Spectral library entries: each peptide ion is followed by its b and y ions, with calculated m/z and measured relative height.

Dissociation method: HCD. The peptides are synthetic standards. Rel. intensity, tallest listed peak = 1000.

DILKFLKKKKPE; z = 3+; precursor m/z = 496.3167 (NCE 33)
148.060  40 [y1]
229.118  240 [b2]
245.113  540 [y2]
315.203  60 [y5++]
342.202  30 [b3]
373.208  100 [y3]
379.250  50 [y6++]
435.792  30 [y7++]
470.297  20 [b4]
493.823  20 [b8++]
501.303  110 [y4]
509.326  210 [y8++]
557.871  20 [b9++]
573.374  440 [y9++]
617.366  50 [b5]
621.918  60 [b10++]
629.398  150 [y5]
629.916  1000 [y10++]
686.458  20 [y11++]
730.450  30 [b6]
757.493  60 [y6]
870.577  50 [y7]
1017.646  70 [y8]

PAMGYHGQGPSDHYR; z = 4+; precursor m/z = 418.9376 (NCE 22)
169.097  143 [b2]
238.124  143 [y3++]
329.144  143 [b6++]
338.182  71 [y2]
385.176  71 [y10+++]
416.191  143 [y7++]
450.195  71 [b9++]
458.538  214 [y12+++]
475.241  143 [y3]
502.218  929 [y13+++]
508.731  357 [y9++]
520.222  143 [b5]
525.897  1000 [y14+++]
577.260  71 [y10++]
599.751  71 [b12++]
687.303  214 [y12++]

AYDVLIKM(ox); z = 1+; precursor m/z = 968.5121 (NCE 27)
166.053  110 [y1]
235.108  20 [b2]
294.148  730 [y2]
350.135  270 [b3]
407.232  360 [y3]
449.203  590 [b4]
520.316  170 [y4]
562.287  1000 [b5]
619.385  120 [y5]
675.371  420 [b6]
734.412  50 [y6]
803.466  40 [b7]

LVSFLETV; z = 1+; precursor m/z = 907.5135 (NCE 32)
118.086  146 [y1]
213.160  1000 [b2]
219.134  494 [y2]
300.192  899 [b3]
447.260  764 [b4]
560.344  214 [b5]
608.329  45 [y5]
689.387  135 [b6]
695.361  22 [y6]
790.435  56 [b7]

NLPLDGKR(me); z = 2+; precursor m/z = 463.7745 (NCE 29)
189.135  40 [y1]
228.134  120 [b2]
325.187  20 [b3]
350.211  900 [y6++]
374.251  90 [y3]
406.753  40 [y7++]
489.278  120 [y4]
602.362  100 [y5]
699.415  1000 [y6]

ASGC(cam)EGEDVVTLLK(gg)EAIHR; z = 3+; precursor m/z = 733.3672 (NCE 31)
159.076  140 [b2]
175.119  130 [y1]
216.098  20 [b3]
312.178  160 [y2]
313.174  10 [y5++]
376.129  70 [b4]
425.262  100 [y3]
434.243  30 [y6++]
490.785  40 [y7++]
496.299  90 [y4]
505.171  40 [b5]
547.327  50 [y8++]
597.851  110 [y9++]
625.342  160 [y5]
647.385  100 [y10++]
696.920  80 [y11++]
754.433  210 [y12++]
818.954  190 [y13++]
847.465  1000 [y14++]
867.480  190 [y6]
911.987  730 [y15++]
980.564  200 [y7]
992.002  100 [y16++]
1020.513  290 [y17++]
1064.029  50 [y18++]
1093.648  100 [y8]
1194.695  180 [y9]
1293.764  70 [y10]

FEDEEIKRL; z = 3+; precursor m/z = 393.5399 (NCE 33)
132.102  60 [y1]
208.653  20 [y3++]
265.195  70 [y4++]
277.118  70 [b2]
288.203  420 [y2]
329.716  50 [y5++]
392.145  50 [b3]
394.237  150 [y6++]
416.298  1000 [y3]
451.751  320 [y7++]
516.272  170 [y8++]
521.188  20 [b4]
529.382  840 [y4]
658.425  640 [y5]
787.467  310 [y6]
902.494  130 [y7]